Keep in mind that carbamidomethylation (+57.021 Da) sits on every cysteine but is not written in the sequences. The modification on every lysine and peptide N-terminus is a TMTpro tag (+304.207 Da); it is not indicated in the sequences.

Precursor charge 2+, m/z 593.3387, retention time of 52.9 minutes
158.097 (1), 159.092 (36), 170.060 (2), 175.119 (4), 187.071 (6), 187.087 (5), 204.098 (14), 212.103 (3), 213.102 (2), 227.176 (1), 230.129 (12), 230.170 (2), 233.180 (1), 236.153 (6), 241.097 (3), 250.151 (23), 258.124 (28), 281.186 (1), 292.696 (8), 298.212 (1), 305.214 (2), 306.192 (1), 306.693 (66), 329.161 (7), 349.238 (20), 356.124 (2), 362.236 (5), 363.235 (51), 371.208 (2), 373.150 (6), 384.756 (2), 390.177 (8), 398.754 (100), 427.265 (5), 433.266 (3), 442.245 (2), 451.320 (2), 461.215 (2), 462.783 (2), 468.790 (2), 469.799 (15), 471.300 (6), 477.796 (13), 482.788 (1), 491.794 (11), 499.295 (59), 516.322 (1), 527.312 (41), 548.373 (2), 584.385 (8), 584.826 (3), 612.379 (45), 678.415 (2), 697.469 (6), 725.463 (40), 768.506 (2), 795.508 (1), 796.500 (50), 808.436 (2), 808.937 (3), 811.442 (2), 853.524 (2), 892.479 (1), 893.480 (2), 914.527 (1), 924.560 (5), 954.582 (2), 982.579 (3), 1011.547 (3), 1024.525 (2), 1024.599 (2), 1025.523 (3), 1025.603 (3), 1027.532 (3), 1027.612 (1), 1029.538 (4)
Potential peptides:
1. GHLIAWAN [0.99]
Mods: only the fixed ones
Mass error: +0.1 ppm
Share of listed intensity explained: 70%
Neutral mass: 1184.663 Da
Stretches of unproven order: none
Identified fragments: 159.092 [imm(W)], 187.071 [y2-NH3], 204.098 [y2], 227.176 [internal LI], 230.129 [internal AW-CO], 258.124 [internal AW], 298.212 [internal LIA], 305.214 [whole tag], 329.161 [internal AWA], 362.236 [b1], 363.235 [b4(2+)], 371.208 [internal IAW], 373.150 [y3-NH3], 390.177 [y3], 398.754 [b5(2+)], 442.245 [internal IAWA], 461.215 [y4], 471.300 [a2], 482.788 [b6-H2O(2+)], 491.794 [b6(2+)], 499.295 [b2], 527.312 [b7(2+)], 584.385 [a3], 584.826 [p-NH3(2+)], 612.379 [b3], 697.469 [a4], 725.463 [b4], 768.506 [a5], 796.500 [b5], 954.582 [a6], 982.579 [b6]

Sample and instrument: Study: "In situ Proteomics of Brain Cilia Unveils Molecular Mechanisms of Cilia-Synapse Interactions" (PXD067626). Taxonomy: Mus musculus. The sample: extract: streptavidin-enriched biotinylated proteins; fraction: fraction 9. Proteins were cut into peptides with trypsin. How were the ions fragmented? By HCD.